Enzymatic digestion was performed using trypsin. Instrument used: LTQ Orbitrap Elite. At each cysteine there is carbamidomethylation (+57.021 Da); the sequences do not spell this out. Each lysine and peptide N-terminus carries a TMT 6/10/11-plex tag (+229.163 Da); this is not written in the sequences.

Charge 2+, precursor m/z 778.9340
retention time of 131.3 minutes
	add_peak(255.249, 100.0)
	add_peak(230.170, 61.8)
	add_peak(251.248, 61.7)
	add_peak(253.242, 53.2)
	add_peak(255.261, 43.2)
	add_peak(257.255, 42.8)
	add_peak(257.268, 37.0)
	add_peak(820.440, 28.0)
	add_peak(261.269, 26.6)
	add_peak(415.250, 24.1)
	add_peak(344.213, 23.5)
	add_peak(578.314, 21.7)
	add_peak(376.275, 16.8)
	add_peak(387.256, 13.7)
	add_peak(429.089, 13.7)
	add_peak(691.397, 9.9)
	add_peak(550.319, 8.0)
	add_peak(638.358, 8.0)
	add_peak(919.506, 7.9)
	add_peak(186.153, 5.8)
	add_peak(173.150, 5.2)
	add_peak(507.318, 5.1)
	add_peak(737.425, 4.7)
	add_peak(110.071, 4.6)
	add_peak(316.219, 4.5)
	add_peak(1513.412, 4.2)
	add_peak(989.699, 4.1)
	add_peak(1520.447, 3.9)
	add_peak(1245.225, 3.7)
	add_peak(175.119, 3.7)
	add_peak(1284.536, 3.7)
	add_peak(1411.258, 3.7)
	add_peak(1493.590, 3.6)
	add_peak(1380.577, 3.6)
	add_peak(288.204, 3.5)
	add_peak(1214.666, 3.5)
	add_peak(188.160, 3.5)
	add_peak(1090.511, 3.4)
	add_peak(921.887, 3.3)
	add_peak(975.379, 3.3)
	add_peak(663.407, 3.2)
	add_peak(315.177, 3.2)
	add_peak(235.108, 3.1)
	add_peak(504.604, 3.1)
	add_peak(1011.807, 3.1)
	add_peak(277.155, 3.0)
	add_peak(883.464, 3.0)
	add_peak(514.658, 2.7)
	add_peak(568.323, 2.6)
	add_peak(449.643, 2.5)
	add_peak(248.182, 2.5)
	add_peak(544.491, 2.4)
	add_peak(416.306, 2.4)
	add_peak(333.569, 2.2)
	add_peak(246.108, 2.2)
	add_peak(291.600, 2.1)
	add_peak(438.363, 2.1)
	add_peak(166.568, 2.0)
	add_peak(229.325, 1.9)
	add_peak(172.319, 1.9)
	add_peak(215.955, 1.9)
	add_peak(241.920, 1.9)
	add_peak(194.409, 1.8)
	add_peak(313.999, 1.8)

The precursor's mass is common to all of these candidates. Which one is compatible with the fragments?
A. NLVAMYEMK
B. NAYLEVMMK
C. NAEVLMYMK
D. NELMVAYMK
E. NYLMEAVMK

B
The counts of b and y ions that match are 3 for A, 10 for B, 4 for C, 3 for D and 3 for E.

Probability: 99%
Annotation:
230.170 → tag ion
316.219 → a1
344.213 → b1
376.275 → y1
387.256 → a2
415.250 → b2
507.318 → y2
550.319 → a3
578.314 → b3
638.358 → y3
663.407 → a4
691.397 → b4
737.425 → y4
820.440 → b5
919.506 → b6